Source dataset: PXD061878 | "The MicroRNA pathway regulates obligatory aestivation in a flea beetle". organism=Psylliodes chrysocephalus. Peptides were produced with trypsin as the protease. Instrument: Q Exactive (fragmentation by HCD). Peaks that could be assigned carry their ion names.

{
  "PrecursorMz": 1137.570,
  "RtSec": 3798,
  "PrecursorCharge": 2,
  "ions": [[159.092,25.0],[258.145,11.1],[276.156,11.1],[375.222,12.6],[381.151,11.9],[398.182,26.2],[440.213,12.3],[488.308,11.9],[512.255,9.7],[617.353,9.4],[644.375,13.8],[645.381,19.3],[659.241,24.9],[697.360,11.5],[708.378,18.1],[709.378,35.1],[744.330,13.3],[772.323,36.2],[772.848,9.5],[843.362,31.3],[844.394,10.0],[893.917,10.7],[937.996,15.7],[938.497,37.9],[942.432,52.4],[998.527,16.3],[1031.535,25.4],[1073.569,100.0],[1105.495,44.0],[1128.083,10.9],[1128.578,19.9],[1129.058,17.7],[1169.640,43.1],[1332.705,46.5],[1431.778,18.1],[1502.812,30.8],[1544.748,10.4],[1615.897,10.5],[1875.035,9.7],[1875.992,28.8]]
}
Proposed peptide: unassigned
Observed mass: 2273.125 Da